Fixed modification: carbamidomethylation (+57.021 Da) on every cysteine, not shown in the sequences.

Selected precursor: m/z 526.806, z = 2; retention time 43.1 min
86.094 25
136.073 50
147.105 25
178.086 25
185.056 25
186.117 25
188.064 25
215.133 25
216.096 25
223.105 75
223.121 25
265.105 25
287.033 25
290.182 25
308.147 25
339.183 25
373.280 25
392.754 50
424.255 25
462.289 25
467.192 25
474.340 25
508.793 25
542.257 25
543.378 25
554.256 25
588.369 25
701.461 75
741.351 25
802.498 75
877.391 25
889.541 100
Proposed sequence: YSTLTNLIK
Assignment confidence: low
Other candidates: YSTLNTLIK - low
Neutral mass: 1051.597 Da
Peak annotations, taking the likeliest candidate:
ion	m/z
imm L/I	86.094
imm Y	136.073
TN internal	216.096
a2	223.105
y3	373.280
y7-H2O²⁺	392.754
y5	588.369
y6	701.461
y7	802.498
y8	889.541

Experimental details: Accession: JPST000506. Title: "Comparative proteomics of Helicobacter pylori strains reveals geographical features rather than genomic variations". The peptides come from proteins digested with trypsin.